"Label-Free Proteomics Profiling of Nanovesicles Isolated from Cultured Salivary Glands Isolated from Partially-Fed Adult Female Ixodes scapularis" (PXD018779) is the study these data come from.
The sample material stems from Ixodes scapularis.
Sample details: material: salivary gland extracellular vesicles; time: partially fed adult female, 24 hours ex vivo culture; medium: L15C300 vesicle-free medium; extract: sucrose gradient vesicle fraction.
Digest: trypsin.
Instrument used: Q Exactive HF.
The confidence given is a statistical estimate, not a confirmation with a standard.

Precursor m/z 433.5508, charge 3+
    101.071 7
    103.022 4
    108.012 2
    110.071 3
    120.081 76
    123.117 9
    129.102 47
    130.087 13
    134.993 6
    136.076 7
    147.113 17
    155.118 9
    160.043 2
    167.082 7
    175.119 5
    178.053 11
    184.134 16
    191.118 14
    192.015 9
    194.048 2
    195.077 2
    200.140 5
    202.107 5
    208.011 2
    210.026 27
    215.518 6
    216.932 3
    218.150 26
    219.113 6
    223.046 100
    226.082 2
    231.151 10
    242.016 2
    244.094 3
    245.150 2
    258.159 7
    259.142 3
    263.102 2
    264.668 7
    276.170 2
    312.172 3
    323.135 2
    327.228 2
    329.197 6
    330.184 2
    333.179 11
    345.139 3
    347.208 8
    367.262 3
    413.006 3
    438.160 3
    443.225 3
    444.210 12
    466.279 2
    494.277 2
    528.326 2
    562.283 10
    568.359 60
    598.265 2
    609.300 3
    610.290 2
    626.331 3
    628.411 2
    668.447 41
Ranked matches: {"KFAFDQTQDAK": "near certain, 99%"}
Modified residues: none | Chemical formula: C58H87N15O19 | Calculated monoisotopic mass: 1297.6303 Da | Precursor mass error: +0.2 ppm | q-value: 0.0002 | Order not shown by the fragments: K1-F2, T7-Q8
Ion assignments: 147.113 = y1; 218.150 = y2; 333.179 = y3; 562.283 = y5; 276.170 = b2; 347.208 = b3; 494.277 = b4; 609.300 = b5; 129.102 = y1-H2O; 130.087 = y1-NH3; 200.140 = y2-H2O; 443.225 = y4-H2O; 444.210 = y4-NH3; 258.159 = b2-H2O; 259.142 = b2-NH3; 329.197 = b3-H2O; 330.184 = b3-NH3; 466.279 = a4; 345.139 = int DQT; 101.071 = immonium Q; 120.081 = immonium F